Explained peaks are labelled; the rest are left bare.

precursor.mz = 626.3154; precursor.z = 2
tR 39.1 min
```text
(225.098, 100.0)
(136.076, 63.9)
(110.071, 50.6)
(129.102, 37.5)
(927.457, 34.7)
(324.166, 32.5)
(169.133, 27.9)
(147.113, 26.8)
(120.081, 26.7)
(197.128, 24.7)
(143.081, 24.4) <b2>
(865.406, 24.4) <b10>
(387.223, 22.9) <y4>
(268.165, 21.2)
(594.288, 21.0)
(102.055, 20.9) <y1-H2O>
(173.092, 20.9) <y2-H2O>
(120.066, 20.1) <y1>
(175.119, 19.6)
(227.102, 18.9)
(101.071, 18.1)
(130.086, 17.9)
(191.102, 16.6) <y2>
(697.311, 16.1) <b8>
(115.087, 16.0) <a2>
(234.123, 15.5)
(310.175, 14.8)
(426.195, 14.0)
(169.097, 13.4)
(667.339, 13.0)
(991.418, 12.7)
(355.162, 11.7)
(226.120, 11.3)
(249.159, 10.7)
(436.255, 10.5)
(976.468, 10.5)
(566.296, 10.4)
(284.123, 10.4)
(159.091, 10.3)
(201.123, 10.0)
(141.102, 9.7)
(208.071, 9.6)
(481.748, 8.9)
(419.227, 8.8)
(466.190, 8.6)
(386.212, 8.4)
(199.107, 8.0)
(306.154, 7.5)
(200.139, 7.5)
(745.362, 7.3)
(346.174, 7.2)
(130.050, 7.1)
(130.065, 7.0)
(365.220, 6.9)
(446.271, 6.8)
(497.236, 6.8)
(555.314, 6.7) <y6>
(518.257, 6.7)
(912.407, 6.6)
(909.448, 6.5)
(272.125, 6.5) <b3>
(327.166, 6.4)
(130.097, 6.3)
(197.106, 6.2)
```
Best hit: AAEPEGAAPAPVAT
Confidence in the match: 0.90
Mods: none
Intensity explained: 18%
Bonds covered: 6 of 13
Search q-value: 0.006
Protein match: Deoxyuridine 5'-triphosphate nucleotidohydrolase (dUTPase, Q9V3I1)
Location: 175-188
Protein's organism: Drosophila melanogaster
Order not fixed by the main ion series: P4-A8, P9-A10, P11-V12

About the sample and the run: Organism of origin: Drosophila melanogaster. Enzyme used for proteolysis: trypsin. The instrument in this experiment was Q Exactive; ions were fragmented by HCD.